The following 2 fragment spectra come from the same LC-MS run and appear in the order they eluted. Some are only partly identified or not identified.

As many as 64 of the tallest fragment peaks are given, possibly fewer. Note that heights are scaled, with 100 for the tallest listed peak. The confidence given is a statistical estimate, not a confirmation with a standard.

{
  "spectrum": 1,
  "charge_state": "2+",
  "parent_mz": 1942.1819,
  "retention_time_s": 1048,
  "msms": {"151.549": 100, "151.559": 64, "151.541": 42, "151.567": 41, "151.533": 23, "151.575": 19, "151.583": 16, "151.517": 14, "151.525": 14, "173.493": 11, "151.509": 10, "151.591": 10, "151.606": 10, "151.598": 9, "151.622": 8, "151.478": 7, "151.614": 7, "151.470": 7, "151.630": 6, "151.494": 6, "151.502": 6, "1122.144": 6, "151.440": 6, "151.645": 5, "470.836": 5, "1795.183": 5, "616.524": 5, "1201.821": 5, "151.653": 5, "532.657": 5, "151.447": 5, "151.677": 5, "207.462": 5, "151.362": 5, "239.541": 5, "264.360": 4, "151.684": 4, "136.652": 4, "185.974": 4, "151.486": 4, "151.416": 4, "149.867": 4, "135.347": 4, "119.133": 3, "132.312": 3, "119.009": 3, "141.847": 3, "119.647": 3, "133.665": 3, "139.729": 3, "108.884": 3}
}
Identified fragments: no assignments
Top hit: not identified

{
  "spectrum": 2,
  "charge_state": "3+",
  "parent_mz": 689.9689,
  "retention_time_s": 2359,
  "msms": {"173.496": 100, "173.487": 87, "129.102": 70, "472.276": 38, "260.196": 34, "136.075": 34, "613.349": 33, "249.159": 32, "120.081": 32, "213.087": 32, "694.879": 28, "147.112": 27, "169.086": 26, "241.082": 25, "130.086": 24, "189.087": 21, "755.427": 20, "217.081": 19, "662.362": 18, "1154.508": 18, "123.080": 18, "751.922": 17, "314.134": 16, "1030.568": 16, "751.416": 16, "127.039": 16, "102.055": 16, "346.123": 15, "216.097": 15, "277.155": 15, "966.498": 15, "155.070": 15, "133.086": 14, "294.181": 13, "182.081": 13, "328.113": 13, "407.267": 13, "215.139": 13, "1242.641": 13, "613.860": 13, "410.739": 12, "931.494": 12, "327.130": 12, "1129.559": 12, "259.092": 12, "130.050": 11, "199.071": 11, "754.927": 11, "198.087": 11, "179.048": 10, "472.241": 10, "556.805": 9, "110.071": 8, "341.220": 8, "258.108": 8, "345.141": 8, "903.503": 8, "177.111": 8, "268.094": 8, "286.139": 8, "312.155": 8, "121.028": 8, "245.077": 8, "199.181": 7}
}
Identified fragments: no assignments
Top hit: not identified

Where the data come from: Proteins were proteolysed with trypsin. These are HCD spectra acquired on Orbitrap Fusion.